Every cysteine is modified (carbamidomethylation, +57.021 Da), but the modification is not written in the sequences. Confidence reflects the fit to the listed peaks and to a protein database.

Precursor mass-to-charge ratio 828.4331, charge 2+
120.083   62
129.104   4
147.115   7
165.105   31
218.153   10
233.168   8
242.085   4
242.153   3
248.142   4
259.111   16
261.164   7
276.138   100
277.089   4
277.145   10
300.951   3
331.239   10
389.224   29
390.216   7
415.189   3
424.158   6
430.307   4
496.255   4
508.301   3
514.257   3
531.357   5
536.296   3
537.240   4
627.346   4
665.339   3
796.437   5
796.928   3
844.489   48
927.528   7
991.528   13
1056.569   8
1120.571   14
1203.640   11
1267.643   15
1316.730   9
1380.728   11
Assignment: FQLFEM[+15.9949]PSETVLAK, probability 99%
Formula: C76H118N16O23S
Calculated mass: 1654.8276 Da
Explained intensity: 87%
Cleavages seen: 10 of 13
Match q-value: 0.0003
Source protein: Acetate kinase (ackA, A0A1D2LLN0)
Position in protein: 16-29
Protein's organism: Brochothrix thermosphacta
Neutral mass: 1654.852 Da
Stretches of unproven order: F1-Q2, P7-E9
Identified fragments:
mz,ion
120.083,imm(F)
129.104,y1-H2O
147.115,y1
218.153,y2
233.168,internal LF-CO
242.153,internal QL
248.142,a2
259.111,b2-NH3
261.164,internal LF
276.138,b2
277.089,internal EM[+15.9949]
331.239,y3
389.224,b3
415.189,internal PSET
424.158,internal FEM[+15.9949]
430.307,y4
508.301,a4
514.257,internal PSETV
531.357,y5
536.296,b4
627.346,internal PSETVL
665.339,b5
796.437,precursor-CH4SO++
844.489,y8
927.528,y9-CH4SO
991.528,y9
1056.569,y10-CH4SO
1120.571,y10
1203.640,y11-CH4SO
1267.643,y11
1316.730,y12-CH4SO
1380.728,y12

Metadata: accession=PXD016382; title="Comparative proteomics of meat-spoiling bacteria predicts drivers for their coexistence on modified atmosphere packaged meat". The sample: material: bacterial cells; medium: meat simulation medium; time: exponential growth phase. Protein cleavage by trypsin. Instrument: Q Exactive HF-X; fragmentation: HCD.